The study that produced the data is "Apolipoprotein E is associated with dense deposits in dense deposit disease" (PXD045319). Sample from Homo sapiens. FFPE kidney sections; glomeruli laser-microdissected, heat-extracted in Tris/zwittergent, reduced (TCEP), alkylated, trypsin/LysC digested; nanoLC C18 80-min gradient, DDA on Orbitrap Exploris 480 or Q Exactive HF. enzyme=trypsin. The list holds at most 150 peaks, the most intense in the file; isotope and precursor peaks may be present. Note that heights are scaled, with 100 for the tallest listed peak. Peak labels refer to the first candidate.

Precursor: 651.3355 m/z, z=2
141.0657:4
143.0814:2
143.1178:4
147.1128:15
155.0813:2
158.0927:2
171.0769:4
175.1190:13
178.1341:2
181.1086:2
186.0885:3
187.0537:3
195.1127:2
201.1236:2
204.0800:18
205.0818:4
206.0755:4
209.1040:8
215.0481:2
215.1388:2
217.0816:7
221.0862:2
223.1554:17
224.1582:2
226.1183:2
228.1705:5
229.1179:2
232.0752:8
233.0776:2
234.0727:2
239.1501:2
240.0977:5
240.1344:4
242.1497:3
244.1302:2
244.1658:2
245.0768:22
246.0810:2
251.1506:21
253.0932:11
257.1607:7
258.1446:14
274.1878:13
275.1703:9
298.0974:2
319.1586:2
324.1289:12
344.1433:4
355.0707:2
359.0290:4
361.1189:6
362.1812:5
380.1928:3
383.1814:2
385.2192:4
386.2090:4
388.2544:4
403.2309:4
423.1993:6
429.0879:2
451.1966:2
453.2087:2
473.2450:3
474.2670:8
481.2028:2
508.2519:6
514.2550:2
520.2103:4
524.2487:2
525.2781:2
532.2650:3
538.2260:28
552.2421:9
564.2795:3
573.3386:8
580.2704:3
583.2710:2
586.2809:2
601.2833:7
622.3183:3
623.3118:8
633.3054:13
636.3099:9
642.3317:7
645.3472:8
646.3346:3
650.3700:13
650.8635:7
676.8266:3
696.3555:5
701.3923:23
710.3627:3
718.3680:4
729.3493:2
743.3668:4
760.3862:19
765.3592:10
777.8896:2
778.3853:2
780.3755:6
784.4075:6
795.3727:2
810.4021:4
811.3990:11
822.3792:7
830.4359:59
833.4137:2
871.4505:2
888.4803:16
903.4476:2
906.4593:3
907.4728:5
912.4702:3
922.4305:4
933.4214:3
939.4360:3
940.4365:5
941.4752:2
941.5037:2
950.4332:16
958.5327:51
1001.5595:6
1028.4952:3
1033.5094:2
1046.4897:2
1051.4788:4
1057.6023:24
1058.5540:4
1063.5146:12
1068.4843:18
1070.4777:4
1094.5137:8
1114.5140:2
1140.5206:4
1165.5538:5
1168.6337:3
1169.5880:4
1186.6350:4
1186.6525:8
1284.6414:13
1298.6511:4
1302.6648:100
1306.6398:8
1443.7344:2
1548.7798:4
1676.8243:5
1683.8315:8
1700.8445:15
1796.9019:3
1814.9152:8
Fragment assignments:
m/z 175.12: y1 +R
m/z 274.19: y2 +V
m/z 403.23: y3 +E
m/z 474.27: y4 +A
m/z 573.34: y5 +V
m/z 701.39: y6 +Q
m/z 830.44: y7 +E
m/z 958.53: y8 +K
m/z 1057.60: y9 +V
m/z 1186.64: y10 +E
m/z 245.08: b2 +DE
m/z 344.14: b3 +V
m/z 601.28: b5 +KE
m/z 729.35: b6 +Q
m/z 1028.50: b9 +VAE
m/z 564.28: b10 2+ +V
m/z 158.09: y1-NH3
m/z 257.16: y2-NH3
m/z 385.22: y3-H2O
m/z 386.21: y3-NH3
m/z 941.50: y8-NH3
m/z 1168.63: y10-H2O
m/z 583.27: b5-H2O
m/z 810.40: b7-H2O
m/z 217.08: a2
m/z 642.33: p-H2O 2+
m/z 246.08: b2 isotope
Likeliest peptide: DEVKEQVAEVR [near certain, 99%]
Mods: none
Chemical formula: C54H92N16O21
Mass error: -4.5 ppm
Cleavages seen: 10 of 10
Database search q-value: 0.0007
Protein: Apolipoprotein E (APOE, P02649)
Neutral mass: 1300.656 Da
Peptide ends: one end was not made by the enzyme